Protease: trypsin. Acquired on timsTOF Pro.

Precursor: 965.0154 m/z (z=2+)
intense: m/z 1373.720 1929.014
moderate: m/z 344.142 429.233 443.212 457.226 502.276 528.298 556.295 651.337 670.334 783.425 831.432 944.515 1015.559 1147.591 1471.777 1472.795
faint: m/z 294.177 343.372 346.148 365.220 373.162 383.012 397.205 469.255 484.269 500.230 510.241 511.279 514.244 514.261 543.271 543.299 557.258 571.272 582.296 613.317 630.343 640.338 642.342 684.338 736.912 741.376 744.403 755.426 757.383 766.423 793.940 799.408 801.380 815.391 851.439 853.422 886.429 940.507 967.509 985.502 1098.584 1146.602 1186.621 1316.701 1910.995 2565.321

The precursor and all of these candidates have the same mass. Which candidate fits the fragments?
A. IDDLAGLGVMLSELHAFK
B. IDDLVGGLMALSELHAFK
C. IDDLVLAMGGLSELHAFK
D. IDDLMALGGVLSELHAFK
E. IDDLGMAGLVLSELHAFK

Answer: B
Series b and y, matched ions: 12 for A, 21 for B, 14 for C, 13 for D and 14 for E.

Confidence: 99%
Fragment annotation:
y2: 294.177
b3: 344.142
y3: 365.220
a4: 429.233
internal DDLV: 443.212
b4: 457.226
internal LHAF: 469.255
y4-18: 484.269
y4: 502.276
a5: 528.298
b5: 556.295
b6: 613.317
y11^2: 630.343
a7: 642.342
b7: 670.334
y14^2: 736.912
y6: 744.403
a8: 755.426
b8: 783.425
y7: 831.432
y8: 944.515
b10: 985.502
y9: 1015.559
b11: 1098.584
y10: 1146.602
y12: 1316.701
y13: 1373.720
y14: 1472.795
parent: 1929.014